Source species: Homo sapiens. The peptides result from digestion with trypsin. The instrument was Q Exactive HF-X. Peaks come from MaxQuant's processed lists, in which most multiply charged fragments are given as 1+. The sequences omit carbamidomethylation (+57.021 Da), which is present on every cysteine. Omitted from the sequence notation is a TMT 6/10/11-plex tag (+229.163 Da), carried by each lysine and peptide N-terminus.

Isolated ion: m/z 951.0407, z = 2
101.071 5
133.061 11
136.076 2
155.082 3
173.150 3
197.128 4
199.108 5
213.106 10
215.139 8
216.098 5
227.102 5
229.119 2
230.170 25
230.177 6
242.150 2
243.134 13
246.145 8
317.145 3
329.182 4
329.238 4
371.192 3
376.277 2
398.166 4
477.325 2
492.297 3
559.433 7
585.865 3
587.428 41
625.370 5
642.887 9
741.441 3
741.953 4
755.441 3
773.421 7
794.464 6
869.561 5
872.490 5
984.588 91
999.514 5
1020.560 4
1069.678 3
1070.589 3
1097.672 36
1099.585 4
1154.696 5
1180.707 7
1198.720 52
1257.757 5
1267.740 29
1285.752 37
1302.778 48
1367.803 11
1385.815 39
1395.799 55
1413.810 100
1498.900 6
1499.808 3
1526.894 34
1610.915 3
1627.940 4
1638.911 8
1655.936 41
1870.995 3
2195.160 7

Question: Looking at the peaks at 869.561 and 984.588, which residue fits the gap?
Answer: The match is aspartate (D): gap 115.027, residue mass 115.027.

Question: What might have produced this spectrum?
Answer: KPANDITSQLEIN
Est. probability: 0.99

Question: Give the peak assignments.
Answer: 101.071 immonium Q | 133.061 y1 | 197.128 IT-H2O internal | 215.139 IT internal | 216.098 SQ internal | 229.119 y2-NH3 | 230.170 cleaved tag | 242.150 QL internal | 243.134 LE internal | 246.145 y2 | 317.145 TSQ internal | 329.182 SQL internal | 371.192 QLE internal | 398.166 PAND internal | 559.433 a1 | 587.428 b1 | 755.441 b10-NH3^2+ | 869.561 b4 | 984.588 b5 | 1069.678 a6 | 1097.672 b6 | 1180.707 b7-H2O | 1198.720 b7 | 1257.757 a8 | 1267.740 b8-H2O | 1285.752 b8 | 1385.815 a9 | 1395.799 b9-H2O | 1413.810 b9 | 1498.900 a10 | 1526.894 b10 | 1627.940 a11 | 1638.911 b11-NH3 | 1655.936 b11

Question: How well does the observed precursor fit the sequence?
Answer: The theoretical m/z is 951.0408, which gives an error of -0.2 ppm.